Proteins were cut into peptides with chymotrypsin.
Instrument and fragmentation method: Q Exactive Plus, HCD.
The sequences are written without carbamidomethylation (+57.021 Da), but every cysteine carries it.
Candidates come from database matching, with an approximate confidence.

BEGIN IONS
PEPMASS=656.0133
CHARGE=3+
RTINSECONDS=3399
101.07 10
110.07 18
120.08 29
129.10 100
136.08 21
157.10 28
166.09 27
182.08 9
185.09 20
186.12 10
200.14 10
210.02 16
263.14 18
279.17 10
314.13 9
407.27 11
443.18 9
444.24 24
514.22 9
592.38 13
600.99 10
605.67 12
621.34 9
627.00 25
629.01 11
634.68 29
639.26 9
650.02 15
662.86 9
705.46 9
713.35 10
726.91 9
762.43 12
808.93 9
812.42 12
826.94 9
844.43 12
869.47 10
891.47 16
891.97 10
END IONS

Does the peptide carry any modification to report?
Yes, as follows: oxidation on M12.

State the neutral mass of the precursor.
Neutral mass = 3 × (m/z − 1.00728) = 1965.018 Da.

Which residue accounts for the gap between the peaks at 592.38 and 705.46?
The gap equals 113.08 and corresponds to leucine or isoleucine (L/I), which has a residue mass of 113.08.

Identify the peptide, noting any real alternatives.
SPEEAKAVSSQM(ox)IGKKLF
Certainty: confident

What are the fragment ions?
166.09 = y1, 279.17 = y2, 407.27 = y3, 592.38 = y5, 705.46 = y6, 662.86 = y12++, 726.91 = y13++, 762.43 = y14++, 826.94 = y15++, 891.47 = y16++, 627.00 = y17+++, 185.09 = b2, 314.13 = b3, 443.18 = b4, 514.22 = b5, 713.35 = b7, 812.42 = b8, 844.43 = b16++, 891.97 = b17-H2O++, 157.10 = a2, 634.68 = precursor-CH4SO+++, 650.02 = precursor-H2O+++, 186.12 = internal GK, 200.14 = internal AK, 101.07 = imm Q, 120.08 = imm F